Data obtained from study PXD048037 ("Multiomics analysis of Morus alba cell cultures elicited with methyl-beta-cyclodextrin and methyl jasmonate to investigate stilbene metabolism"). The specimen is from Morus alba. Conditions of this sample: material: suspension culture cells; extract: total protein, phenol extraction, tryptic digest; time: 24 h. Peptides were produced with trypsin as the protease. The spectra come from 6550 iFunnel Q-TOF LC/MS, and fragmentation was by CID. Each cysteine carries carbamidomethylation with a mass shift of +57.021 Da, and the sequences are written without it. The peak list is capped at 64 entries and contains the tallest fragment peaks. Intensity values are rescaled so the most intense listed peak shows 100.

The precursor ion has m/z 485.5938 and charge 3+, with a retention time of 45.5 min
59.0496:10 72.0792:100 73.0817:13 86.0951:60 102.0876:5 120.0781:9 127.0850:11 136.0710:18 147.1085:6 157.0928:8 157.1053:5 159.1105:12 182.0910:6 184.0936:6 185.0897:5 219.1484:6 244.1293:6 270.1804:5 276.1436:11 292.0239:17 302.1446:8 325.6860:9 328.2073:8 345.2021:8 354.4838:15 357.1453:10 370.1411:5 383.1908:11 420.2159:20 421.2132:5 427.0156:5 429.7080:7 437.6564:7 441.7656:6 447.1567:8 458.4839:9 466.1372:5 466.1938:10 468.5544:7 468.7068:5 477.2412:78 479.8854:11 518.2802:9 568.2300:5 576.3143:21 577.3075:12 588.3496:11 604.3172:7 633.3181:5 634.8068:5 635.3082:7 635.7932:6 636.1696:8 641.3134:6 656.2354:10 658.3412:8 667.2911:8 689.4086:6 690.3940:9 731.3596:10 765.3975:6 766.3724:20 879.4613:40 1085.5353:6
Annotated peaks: 420.2159 y4 | 477.2412 y5 | 576.3143 y6 | 345.2021 y7^2 | 568.2300 b5 | 766.3724 b7 | 879.4613 b8 | 518.2802 b10^2 | 270.1804 internal-LVG | 72.0792 immonium V | 86.0951 immonium L/I | 73.0817 immonium V M+1
Top candidate: [Formyl]-STVHDVVLVGGSTR (confidence 0.15); else S[Formyl]TVHDVVLVGGSTR (confidence 0.10); else ST[Formyl]VHDVVLVGGSTR (confidence 0.05); else something unlisted (confidence 0.70)
Neutral mass: 1453.760 Da